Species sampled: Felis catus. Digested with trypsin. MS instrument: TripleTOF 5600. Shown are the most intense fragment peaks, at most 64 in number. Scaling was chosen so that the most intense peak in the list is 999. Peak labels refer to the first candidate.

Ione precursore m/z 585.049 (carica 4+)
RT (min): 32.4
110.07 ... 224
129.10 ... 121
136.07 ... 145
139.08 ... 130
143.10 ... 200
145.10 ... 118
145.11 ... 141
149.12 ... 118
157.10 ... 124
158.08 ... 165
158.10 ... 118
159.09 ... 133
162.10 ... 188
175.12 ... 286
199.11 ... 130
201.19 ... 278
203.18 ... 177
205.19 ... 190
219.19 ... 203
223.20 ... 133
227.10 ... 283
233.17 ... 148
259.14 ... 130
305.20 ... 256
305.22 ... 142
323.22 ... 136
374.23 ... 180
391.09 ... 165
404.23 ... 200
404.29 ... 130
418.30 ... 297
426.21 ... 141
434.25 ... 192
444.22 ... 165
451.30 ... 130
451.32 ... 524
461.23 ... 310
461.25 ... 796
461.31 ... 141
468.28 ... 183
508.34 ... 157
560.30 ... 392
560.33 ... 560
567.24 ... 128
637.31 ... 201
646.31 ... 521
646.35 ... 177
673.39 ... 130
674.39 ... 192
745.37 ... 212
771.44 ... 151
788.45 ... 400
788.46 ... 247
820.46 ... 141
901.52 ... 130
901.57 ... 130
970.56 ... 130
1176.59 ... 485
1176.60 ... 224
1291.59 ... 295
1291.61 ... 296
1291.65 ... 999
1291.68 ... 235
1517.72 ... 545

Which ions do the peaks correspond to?
- y1-NH3, 158.10
- y1, 175.12
- y2-NH3, 259.14
- C[Carbamidomethyl]DD internal, 391.09
- y4, 404.23
- y5-NH3, 444.22
- y5, 461.25
- b1, 461.31
- y6, 560.33
- b8-H2O(2+), 637.31
- b8(2+), 646.31
- y7, 673.39
- b4-NH3, 771.44
- b4, 788.46
- y8, 820.46
- b7, 1176.60
- b8, 1291.61
- b10, 1517.72

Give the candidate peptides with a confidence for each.
[iTRAQ8plex]-RPTEIC[Carbamidomethyl]DDPEFIVGGATR
ID confidence: confident, 99%

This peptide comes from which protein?
Calpain-2 catalytic subunit (CAPN2, A0ABI7WJN4), residues 77 to 94.

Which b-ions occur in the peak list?
b1, b4, b7, b8 and b10.